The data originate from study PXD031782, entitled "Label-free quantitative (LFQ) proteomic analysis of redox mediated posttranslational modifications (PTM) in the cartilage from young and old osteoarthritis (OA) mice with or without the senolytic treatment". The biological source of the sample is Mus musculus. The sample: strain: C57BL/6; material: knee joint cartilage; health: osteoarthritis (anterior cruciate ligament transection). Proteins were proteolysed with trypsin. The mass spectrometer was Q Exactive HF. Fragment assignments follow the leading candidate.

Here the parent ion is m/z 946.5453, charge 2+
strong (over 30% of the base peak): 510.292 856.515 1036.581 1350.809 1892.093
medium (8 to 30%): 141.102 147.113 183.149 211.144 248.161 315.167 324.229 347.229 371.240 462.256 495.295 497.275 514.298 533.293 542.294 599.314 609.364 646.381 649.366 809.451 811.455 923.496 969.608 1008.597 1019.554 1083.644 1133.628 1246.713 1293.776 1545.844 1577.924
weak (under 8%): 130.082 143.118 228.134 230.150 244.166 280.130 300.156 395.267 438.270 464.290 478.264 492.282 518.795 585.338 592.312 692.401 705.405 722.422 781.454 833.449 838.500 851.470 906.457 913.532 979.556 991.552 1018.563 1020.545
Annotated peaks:
147.11 → y1 +K
248.16 → y2 +T
347.23 → y3 +V
462.26 → y4 +D
533.29 → y5 +A
646.38 → y6 +L
856.52 → y8 +PL
969.61 → y9 +I
1083.64 → y10 +N
1293.78 → y12 +PL
1350.81 → y13 +G
1577.92 → y16 +GGL
315.17 → b2 +(cam)-KE
542.29 → b5 +GGL
599.31 → b6 +G
809.45 → b8 +PL
923.50 → b9 +N
1036.58 → b10 +I
518.80 → b10^2
1133.63 → b11 +P
1246.71 → b12 +L
230.15 → y2-H2O
838.50 → y8-H2O
906.46 → b9-NH3
1018.56 → b10-H2O
1019.55 → b10-NH3
514.30 → a5
781.45 → a8
1892.09 → precursor
183.15 → internal PL-CO
211.14 → internal PL
228.13 → internal LN
300.16 → internal LAD
324.23 → internal IPL
395.27 → internal PLLA
438.27 → internal PLNI
510.29 → internal PLLAD
609.36 → internal PLLADV
Leading candidate: (cam)-KEGGLGPLNIPLLADVTK
Estimated confidence: 60%
Close rivals: KE(cam)GGLGPLNIPLLADVTK, probability 10%; K(cam)EGGLGPLNIPLLADVTK, probability 5%
Localization is not certain.
Neutral mass: 1891.076 Da